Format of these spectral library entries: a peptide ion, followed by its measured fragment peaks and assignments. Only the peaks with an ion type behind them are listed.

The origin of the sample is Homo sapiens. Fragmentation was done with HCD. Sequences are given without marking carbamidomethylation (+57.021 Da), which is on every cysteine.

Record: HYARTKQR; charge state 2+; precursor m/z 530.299
922.527 ... 508 y7+
759.456 ... 1000 y6+
742.443 ... 96 y6-NH3+
629.323 ... 68 b5+
532.326 ... 237 y4+
528.268 ... 113 b4+
521.287 ... 193 p-H2O++
431.273 ... 269 y3+
Confidence: fairly confident, 95%

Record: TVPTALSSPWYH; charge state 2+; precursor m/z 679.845
1158.565 ... 446 y10+
1140.553 ... 25 y10-H2O+
1061.509 ... 382 y9+
1043.496 ... 53 y9-H2O+
960.462 ... 707 y8+
889.422 ... 404 y7+
871.419 ... 22 y7-H2O+
776.339 ... 651 y6+
758.329 ... 28 y6-H2O+
689.306 ... 292 y5+
602.274 ... 624 y4+
579.785 ... 1000 y10++
570.779 ... 117 y10-H2O++
557.295 ... 21 internal PTALSS
534.234 ... 30 internal SPWY
505.223 ... 48 y3+
470.265 ... 102 b5+
458.206 ... 21 internal SSPW
452.252 ... 54 b5-H2O+
447.205 ... 98 internal PWY
383.232 ... 201 internal PTAL
319.141 ... 294 y2+
301.130 ... 31 y2-H2O+
284.139 ... 59 internal PW
270.146 ... 427 internal PTA
252.135 ... 336 internal PTA-H2O
201.124 ... 208 b2+
199.109 ... 405 internal PT
181.098 ... 182 internal PT-H2O
173.129 ... 705 a2+
173.093 ... 51 internal TA
171.114 ... 293 internal PT-CO
156.077 ... 415 y1+
136.076 ... 56 immonium Y
110.072 ... 103 immonium H
Confidence: confident, 99%